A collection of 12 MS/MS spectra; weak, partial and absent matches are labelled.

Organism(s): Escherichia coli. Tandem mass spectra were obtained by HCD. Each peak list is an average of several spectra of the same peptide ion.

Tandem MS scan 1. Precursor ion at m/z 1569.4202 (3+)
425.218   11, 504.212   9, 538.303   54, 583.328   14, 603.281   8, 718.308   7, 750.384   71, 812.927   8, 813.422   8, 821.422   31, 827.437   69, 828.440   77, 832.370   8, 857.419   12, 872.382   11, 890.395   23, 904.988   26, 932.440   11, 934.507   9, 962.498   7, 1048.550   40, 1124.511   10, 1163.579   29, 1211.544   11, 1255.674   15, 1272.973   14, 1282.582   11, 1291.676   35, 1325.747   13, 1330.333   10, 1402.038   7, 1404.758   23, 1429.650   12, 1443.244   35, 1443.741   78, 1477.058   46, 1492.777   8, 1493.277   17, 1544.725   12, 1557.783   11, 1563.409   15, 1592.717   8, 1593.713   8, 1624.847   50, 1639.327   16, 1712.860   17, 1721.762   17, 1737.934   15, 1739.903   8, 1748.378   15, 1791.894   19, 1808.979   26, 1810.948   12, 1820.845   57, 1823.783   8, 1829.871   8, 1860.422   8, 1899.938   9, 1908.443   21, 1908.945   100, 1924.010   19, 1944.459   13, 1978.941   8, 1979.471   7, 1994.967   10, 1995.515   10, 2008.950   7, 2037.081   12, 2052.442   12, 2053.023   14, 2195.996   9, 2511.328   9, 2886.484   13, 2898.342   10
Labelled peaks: 425.218 is y3 | 538.303 is y4 | 750.384 is y6 | 821.422 is y7 | 934.507 is y8 | 813.422 is y14++ | 2511.328 is y23 | 2886.484 is y26 | 1443.741 is y26++ | 1493.277 is y27++ | 1557.783 is y28++ | 1639.327 is y29++ | 1712.860 is y30++ | 1748.378 is y31++ | 1791.894 is y32++ | 1860.422 is y33++ | 1908.945 is y34++ | 1944.459 is y35++ | 1477.058 is y40+++ | 504.212 is b4 | 603.281 is b5 | 718.308 is b6 | 890.395 is b8 | 1124.511 is b10 | 1211.544 is b11 | 1282.582 is b12 | 1429.650 is b13 | 1592.717 is b14 | 1721.762 is b15 | 1820.845 is b16 | 2195.996 is b19 | 1978.941 is b36++ | 1899.938 is y34-H2O++ | 872.382 is b8-H2O | 1593.713 is b14 iso1 | 1979.471 is b36++ iso1
Candidate sequences:
1. YNPEVDTAPHSAFYEVPYDATTSLLDALGYIKDN[Deamidated]LAPDLSYR | 90%

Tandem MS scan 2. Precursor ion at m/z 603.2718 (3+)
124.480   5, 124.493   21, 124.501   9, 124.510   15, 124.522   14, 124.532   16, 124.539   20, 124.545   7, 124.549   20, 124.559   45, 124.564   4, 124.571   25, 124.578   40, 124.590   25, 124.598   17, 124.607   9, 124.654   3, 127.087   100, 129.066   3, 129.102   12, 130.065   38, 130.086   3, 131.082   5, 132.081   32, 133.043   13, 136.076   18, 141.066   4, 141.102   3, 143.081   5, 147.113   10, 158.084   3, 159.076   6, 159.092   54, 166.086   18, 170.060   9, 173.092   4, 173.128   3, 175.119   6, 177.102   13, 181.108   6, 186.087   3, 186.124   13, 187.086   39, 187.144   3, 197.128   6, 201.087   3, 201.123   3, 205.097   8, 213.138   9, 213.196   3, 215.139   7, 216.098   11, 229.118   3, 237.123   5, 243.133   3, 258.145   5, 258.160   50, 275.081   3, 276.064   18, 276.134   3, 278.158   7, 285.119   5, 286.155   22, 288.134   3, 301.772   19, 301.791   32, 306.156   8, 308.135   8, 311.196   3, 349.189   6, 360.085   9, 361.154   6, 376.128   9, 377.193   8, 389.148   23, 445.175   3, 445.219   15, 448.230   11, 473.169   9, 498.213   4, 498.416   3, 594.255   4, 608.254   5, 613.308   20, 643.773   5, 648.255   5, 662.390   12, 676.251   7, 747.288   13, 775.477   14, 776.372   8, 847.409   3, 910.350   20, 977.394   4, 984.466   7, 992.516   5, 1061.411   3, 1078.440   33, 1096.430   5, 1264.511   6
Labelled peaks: 166.086 is y1 | 237.123 is y2 | 445.219 is y4 | 613.308 is y6 | 776.372 is y7 | 847.409 is y8 | 984.466 is y9 | 286.155 is b2 | 258.160 is a2 | 133.043 is imm(C(cam)) | 136.076 is imm(Y) | 159.092 is imm(W)
Candidate sequences:
1. VWTNC[Carbamidomethyl]YHAYPAHAAF | 99%

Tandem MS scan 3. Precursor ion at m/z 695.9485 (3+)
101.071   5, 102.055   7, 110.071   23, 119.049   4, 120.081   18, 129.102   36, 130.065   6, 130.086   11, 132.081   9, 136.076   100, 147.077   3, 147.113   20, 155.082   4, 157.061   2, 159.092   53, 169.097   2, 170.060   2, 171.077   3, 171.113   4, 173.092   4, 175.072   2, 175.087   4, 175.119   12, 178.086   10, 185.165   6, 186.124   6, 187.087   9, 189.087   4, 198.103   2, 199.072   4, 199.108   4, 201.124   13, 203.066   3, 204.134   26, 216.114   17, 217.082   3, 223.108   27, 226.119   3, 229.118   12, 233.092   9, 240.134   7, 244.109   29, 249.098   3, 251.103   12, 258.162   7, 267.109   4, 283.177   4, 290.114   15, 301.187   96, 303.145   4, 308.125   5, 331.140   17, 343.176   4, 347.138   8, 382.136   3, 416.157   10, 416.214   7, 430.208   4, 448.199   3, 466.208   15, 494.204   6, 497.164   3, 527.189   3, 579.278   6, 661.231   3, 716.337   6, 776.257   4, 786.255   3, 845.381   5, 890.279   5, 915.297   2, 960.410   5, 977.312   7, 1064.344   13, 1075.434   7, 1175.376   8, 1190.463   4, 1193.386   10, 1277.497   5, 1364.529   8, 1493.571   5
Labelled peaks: 147.113 is y1 | 204.134 is y2 | 301.187 is y3 | 416.214 is y4 | 579.278 is y5 | 716.337 is y6 | 845.381 is y7 | 960.410 is y8 | 1075.434 is y9 | 1190.463 is y10 | 1277.497 is y11 | 1364.529 is y12 | 1493.571 is y13 | 251.103 is b2 | 308.125 is b3 | 494.204 is b4 | 129.102 is y1-H2O | 130.086 is y1-NH3 | 186.124 is y2-H2O | 283.177 is y3-H2O | 233.092 is b2-H2O | 290.114 is b3-H2O | 223.108 is a2 | 466.208 is a4 | 147.077 is internal SS-CO | 155.082 is internal PG | 157.061 is internal SS-H2O | 175.072 is internal SS | 189.087 is internal ES-CO | 199.072 is internal ES-H2O | 201.124 is internal VE-CO | 203.066 is internal SD | 216.114 is internal GW-CO | 217.082 is internal ES | 229.118 is internal VE | 244.109 is internal GW | 249.098 is internal EH-H2O | 267.109 is internal EH | 331.140 is internal SGW | 343.176 is internal GWV | 382.136 is internal DEH | 416.157 is internal HYD | 430.208 is internal SGWV | 497.164 is internal N[Deamidated]DEH | 102.055 is imm(E) | 110.071 is imm(H) | 136.076 is imm(Y) | 159.092 is imm(W)
Candidate sequences:
1. YSGWVESSDN[Deamidated]DEHYDPGK | 99%

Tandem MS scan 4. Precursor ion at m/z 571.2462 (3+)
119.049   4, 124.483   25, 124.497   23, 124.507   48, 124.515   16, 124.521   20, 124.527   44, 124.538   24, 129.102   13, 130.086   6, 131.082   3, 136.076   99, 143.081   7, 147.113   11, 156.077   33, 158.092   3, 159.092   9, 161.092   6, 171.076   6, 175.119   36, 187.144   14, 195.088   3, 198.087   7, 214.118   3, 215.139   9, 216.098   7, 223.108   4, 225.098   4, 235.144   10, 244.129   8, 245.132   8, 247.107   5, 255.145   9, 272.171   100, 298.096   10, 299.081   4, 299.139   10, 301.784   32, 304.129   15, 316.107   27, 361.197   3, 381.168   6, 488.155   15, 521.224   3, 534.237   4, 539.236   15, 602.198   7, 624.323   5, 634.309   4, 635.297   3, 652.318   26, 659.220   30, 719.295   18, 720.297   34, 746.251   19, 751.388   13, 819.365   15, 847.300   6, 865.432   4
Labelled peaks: 156.077 is y1 | 316.107 is y2 | 488.155 is y4 | 602.198 is y5 | 659.220 is y6 | 746.251 is y7 | 847.300 is y8 | 381.168 is b3 | 539.236 is b5 | 652.318 is b6 | 751.388 is b7 | 865.432 is b8 | 298.096 is y2-H2O | 521.224 is b5-H2O | 634.309 is b6-H2O | 624.323 is a6 | 159.092 is imm(W)
Candidate sequences:
1. WGHSAIVNTSGNGDC[Carbamidomethyl]H | 99%

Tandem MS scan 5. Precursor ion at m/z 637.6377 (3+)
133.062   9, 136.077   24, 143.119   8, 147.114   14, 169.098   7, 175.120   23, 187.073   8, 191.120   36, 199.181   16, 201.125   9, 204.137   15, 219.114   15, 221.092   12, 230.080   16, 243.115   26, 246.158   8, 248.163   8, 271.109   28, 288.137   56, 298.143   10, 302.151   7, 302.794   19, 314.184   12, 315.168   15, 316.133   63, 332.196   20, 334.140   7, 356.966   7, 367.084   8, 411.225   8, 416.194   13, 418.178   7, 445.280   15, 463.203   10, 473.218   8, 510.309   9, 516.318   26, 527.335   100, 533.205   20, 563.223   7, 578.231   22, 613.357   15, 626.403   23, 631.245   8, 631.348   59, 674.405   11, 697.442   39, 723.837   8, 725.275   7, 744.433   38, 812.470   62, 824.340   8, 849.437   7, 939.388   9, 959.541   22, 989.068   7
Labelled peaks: 147.114 is y1 | 204.137 is y2 | 332.196 is y3 | 445.280 is y4 | 516.318 is y5 | 631.348 is y6 | 744.433 is y7 | 221.092 is b2 | 725.275 is b7 | 824.340 is b8 | 939.388 is b9 | 314.184 is y3-H2O | 315.168 is y3-NH3 | 136.077 is imm(Y)
Candidate sequences:
1. YGMAAC[Carbamidomethyl]AVDN[Deamidated]LIDALQGK | 99%

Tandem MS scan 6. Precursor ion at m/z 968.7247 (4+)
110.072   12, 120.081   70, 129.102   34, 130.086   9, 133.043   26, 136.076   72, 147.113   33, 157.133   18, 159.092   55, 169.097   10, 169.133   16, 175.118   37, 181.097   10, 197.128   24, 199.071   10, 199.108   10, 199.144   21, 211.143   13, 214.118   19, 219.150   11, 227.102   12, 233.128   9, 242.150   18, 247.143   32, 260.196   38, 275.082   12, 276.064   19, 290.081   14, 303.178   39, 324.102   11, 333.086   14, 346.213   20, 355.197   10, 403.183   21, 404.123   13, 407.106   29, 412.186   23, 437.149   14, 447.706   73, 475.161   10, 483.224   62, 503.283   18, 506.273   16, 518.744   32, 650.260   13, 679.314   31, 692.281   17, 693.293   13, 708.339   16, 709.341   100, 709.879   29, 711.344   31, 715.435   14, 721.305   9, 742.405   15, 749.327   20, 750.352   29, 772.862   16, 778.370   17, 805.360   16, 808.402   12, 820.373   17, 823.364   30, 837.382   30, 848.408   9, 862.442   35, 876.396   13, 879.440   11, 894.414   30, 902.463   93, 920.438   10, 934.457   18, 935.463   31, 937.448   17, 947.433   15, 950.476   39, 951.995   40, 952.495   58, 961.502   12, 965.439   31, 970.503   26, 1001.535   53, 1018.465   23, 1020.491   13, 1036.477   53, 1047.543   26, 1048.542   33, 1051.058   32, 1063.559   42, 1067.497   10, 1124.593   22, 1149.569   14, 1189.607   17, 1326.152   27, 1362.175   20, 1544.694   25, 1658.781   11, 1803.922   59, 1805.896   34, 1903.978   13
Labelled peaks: 147.113 is y1 | 260.196 is y2 | 1903.978 is y16 | 952.495 is y16++ | 1189.607 is y20++ | 1362.175 is y24++ | 324.102 is b2 | 823.364 is b7 | 894.414 is b8 | 965.439 is b9 | 1036.477 is b10 | 1149.569 is b11 | 129.102 is y1-H2O | 130.086 is y1-NH3 | 692.281 is b6-H2O | 805.360 is b7-H2O | 876.396 is b8-H2O | 947.433 is b9-H2O | 1018.465 is b10-H2O | 937.448 is a9 | 214.118 is internal AAA | 242.150 is internal IAG | 275.082 is internal GGC[Carbamidomethyl] | 333.086 is internal C[Carbamidomethyl]GD | 346.213 is internal FVV | 404.123 is internal GGC[Carbamidomethyl]E | 437.149 is internal C[Carbamidomethyl]EF | 120.081 is imm(F) | 133.043 is imm(C(cam)) | 136.076 is imm(Y) | 693.293 is b6-H2O iso1
Candidate sequences:
1. YC[Carbamidomethyl]GDLTLAAAIAGGC[Carbamidomethyl]EFVVVPEVEFSREDLVN[Deamidated]EIK | 45%
2. YC[Carbamidomethyl]GDLTLAAAIAGGC[Carbamidomethyl]EFVVVPEVEFSR[Deamidated]EDLVNEIK | 40%

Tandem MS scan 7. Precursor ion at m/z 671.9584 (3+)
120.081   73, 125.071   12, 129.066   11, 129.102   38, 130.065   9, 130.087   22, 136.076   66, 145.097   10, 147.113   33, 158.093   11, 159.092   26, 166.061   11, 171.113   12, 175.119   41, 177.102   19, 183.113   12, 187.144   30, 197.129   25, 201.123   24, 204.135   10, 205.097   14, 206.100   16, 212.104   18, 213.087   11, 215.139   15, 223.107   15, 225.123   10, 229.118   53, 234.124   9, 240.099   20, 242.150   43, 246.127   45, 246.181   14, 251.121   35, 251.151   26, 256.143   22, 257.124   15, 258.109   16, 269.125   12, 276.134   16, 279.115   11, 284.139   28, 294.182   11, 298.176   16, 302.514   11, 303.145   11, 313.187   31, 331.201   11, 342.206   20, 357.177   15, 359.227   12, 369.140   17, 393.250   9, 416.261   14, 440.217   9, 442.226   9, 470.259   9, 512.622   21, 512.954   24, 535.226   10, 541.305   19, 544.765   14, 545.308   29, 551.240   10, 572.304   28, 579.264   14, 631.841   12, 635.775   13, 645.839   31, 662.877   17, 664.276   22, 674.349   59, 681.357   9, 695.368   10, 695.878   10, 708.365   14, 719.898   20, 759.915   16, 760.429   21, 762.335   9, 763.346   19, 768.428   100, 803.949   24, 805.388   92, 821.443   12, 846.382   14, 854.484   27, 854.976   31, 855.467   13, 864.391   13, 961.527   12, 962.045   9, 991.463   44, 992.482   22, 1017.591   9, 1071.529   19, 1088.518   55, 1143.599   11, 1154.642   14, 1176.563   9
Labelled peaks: 175.119 is y1 | 416.261 is y3 | 545.308 is y4 | 674.349 is y5 | 805.388 is y6 | 991.463 is y7 | 1088.518 is y8 | 544.765 is y8++ | 158.093 is y1-NH3 | 223.107 is a2 | 136.076 is imm(Y) | 159.092 is imm(W) | 992.482 is y7 iso1
Candidate sequences:
1. YSNSN[Deamidated]GSQSPWMEEQIR | 75%
2. YSN[Deamidated]SNGSQSPWMEEQIR | 10%

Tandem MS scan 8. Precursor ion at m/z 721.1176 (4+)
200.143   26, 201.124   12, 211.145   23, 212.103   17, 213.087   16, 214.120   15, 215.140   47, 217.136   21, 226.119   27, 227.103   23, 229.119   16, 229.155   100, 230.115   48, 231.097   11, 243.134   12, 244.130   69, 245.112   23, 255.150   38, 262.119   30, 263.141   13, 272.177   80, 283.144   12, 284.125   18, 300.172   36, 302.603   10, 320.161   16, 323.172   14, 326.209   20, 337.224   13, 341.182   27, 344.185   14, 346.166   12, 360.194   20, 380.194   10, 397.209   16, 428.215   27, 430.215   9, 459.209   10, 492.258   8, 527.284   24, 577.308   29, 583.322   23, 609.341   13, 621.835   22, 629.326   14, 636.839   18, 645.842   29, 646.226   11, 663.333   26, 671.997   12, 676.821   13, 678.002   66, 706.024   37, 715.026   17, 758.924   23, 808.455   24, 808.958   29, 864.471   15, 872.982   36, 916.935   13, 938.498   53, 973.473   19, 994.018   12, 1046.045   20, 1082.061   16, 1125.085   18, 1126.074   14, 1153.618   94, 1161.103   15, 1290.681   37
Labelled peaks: 492.258 is y4 | 629.326 is y5 | 1153.618 is y10 | 577.308 is y10++ | 1290.681 is y11 | 645.842 is y11++ | 758.924 is y13++ | 808.455 is y14++ | 872.982 is y15++ | 938.498 is y16++ | 1046.045 is y18++ | 1125.085 is y20++ | 300.172 is b2 | 636.839 is y11-H2O++ | 864.471 is y15-NH3++ | 994.018 is y17-NH3++ | 272.177 is a2 | 212.103 is internal ASA-H2O | 230.115 is internal ASA | 808.958 is y14++ iso1
Candidate sequences:
1. WLFN[Deamidated]ASASQMEVLIHPQSVIHSMVR | 90%

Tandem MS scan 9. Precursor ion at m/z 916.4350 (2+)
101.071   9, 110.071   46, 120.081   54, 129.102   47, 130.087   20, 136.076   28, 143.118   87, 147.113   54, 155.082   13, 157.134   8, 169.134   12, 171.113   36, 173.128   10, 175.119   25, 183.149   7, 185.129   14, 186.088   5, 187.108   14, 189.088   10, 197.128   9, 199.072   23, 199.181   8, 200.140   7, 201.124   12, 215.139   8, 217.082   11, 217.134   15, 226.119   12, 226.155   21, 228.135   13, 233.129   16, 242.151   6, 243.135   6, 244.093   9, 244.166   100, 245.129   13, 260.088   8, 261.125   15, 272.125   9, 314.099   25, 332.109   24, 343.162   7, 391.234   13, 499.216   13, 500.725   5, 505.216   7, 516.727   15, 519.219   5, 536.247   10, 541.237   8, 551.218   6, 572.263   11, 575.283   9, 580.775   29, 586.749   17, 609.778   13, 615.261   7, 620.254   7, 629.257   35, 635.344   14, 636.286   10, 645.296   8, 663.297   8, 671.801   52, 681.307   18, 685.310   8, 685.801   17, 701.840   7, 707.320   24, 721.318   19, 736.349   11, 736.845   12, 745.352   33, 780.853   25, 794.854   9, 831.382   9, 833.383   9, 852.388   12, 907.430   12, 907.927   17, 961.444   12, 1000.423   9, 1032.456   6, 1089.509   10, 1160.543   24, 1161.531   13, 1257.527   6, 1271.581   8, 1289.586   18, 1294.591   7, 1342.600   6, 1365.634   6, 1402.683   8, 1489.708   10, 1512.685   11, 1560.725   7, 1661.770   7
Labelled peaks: 833.383 is y7 | 961.444 is y8 | 1089.509 is y9 | 1160.543 is y10 | 580.775 is y10++ | 1289.586 is y11 | 645.296 is y11++ | 1402.683 is y12 | 701.840 is y12++ | 1489.708 is y13 | 745.352 is y13++ | 1661.770 is y15 | 831.382 is y15++ | 171.113 is b2 | 228.135 is b3 | 343.162 is b4 | 572.263 is y10-NH3++ | 1271.581 is y11-H2O | 636.286 is y11-H2O++ | 736.349 is y13-H2O++ | 736.845 is y13-NH3++ | 143.118 is a2 | 200.140 is a3 | 907.430 is precursor-H2O++ | 907.927 is precursor-NH3++ | 242.151 is internal GIA | 260.088 is internal GDS | 272.125 is internal VGD | 101.071 is imm(Q) | 120.081 is imm(F) | 136.076 is imm(Y) | 1161.531 is y10 iso1
Candidate sequences:
1. AVGDSLEAQQYGIAFPK plus a potassium ion in place of a proton (+37.956 Da), site not determined | 99%

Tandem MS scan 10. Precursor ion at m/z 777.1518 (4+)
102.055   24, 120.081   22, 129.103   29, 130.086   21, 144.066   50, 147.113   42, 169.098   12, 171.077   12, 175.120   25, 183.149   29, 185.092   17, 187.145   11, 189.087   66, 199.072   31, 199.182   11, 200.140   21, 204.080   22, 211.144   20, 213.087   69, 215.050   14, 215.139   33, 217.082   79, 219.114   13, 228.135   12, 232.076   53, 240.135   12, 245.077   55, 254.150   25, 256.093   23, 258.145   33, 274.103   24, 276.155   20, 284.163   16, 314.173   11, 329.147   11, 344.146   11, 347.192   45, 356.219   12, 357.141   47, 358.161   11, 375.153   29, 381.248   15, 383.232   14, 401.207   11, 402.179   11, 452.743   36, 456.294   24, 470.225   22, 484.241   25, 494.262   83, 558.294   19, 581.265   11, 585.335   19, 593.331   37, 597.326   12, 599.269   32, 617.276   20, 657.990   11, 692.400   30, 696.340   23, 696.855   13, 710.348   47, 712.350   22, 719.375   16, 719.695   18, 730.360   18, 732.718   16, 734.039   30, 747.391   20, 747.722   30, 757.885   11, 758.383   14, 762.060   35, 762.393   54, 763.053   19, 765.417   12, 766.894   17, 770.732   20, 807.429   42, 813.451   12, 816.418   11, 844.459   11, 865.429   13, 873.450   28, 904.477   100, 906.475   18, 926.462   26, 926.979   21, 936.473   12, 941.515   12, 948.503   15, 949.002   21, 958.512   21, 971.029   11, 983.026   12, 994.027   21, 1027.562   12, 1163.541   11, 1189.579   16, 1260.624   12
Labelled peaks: 147.113 is y1 | 276.155 is y2 | 347.192 is y3 | 494.262 is y4 | 593.331 is y5 | 692.400 is y6 | 807.429 is y7 | 904.477 is y8 | 452.743 is y8++ | 217.082 is b2 | 274.103 is b3 | 375.153 is b4 | 865.429 is b8 | 936.473 is b9 | 129.103 is y1-H2O | 130.086 is y1-NH3 | 258.145 is y2-H2O | 199.072 is b2-H2O | 256.093 is b3-H2O | 357.141 is b4-H2O | 470.225 is b5-H2O | 189.087 is a2 | 314.173 is internal DVV | 344.146 is internal EDV | 358.161 is internal IED | 484.241 is internal PLSGE | 558.294 is internal PDVVF | 597.326 is internal PLSGEI | 102.055 is imm(E) | 120.081 is imm(F)
Candidate sequences:
1. DTGTIEIIAPLSGEIVNIEDVPDVVFAEK with a sodium ion in place of a proton (+21.982 Da); the site is not settled | 90%

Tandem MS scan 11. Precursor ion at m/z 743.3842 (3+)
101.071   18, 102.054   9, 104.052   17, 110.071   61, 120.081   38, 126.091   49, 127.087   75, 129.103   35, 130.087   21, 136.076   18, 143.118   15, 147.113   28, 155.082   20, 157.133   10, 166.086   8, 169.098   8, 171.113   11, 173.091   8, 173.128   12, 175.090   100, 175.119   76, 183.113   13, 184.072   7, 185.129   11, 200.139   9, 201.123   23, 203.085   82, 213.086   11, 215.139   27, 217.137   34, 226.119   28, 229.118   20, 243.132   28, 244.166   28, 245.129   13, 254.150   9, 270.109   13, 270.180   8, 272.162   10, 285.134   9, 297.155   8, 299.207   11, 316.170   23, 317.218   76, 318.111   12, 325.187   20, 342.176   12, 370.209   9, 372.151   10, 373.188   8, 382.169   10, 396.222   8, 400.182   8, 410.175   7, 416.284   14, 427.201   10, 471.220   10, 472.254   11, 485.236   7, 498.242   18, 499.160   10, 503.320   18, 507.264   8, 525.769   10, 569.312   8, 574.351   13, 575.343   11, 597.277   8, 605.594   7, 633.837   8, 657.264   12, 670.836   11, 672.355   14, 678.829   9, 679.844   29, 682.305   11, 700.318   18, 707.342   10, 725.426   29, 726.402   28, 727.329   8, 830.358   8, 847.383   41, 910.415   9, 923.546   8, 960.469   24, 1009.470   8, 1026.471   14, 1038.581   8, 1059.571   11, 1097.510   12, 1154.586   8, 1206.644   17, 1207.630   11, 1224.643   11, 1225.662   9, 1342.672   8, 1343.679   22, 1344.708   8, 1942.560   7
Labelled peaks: 147.113 is y1 | 317.218 is y2 | 416.284 is y3 | 503.320 is y4 | 574.351 is y5 | 1059.571 is y9 | 1206.644 is y10 | 1343.679 is y11 | 672.355 is y11++ | 203.085 is b2 | 316.170 is b3 | 707.342 is b14++ | 129.103 is y1-H2O | 130.087 is y1-NH3 | 299.207 is y2-H2O | 200.139 is y3-NH3++ | 427.201 is b4-H2O | 498.242 is b5-H2O | 175.090 is a2 | 254.150 is internal LAS-H2O | 272.162 is internal LAS | 101.071 is imm(Q) | 102.054 is imm(E) | 104.052 is imm(M) | 110.071 is imm(H) | 120.081 is imm(F) | 126.091 is imm(K(ac)-NH3) | 143.118 is imm(K(ac)) | 1207.630 is y10 iso1
Candidate sequences:
1. AMIEAGAAAVHFEDQLASVK[Acetyl]K | 99%

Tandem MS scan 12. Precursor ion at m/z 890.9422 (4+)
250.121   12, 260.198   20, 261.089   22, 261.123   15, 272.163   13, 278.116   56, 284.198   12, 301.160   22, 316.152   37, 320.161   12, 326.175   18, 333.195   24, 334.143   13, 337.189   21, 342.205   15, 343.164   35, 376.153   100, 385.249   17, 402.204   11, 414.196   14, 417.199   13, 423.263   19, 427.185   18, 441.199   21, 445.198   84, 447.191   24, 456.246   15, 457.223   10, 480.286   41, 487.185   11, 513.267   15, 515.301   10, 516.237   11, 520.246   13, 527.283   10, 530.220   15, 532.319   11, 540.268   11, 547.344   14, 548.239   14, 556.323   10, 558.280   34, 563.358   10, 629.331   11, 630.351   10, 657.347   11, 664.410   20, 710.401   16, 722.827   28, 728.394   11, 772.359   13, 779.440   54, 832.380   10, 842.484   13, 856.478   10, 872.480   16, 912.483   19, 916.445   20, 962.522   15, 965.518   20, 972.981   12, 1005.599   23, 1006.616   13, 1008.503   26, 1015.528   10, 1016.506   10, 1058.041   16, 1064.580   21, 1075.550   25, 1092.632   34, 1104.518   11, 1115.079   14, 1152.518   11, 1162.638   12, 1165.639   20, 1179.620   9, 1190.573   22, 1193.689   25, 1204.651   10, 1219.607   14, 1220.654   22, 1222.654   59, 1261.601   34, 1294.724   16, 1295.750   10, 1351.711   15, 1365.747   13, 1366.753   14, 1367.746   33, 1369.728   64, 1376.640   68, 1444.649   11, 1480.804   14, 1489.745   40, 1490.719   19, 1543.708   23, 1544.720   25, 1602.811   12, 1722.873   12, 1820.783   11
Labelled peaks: 260.198 is y2 | 423.263 is y3 | 480.286 is y4 | 664.410 is y6 | 779.440 is y7 | 1005.599 is y9 | 1092.632 is y10 | 1193.689 is y11 | 1294.724 is y12 | 1365.747 is y13 | 1480.804 is y14 | 376.153 is b3 | 1722.873 is y16-H2O | 1058.041 is y19-NH3++ | 261.089 is b2-H2O | 316.152 is internal VDT | 326.175 is internal EVP | 342.205 is internal LLD | 447.191 is internal PYDA | 548.239 is internal PYDAT | 1006.616 is y9 iso1 | 1366.753 is y13 iso1
Candidate sequences:
1. YN[Deamidated]PKVDTAPHSAFYEVPYDATTSLLDALGYIK | 90%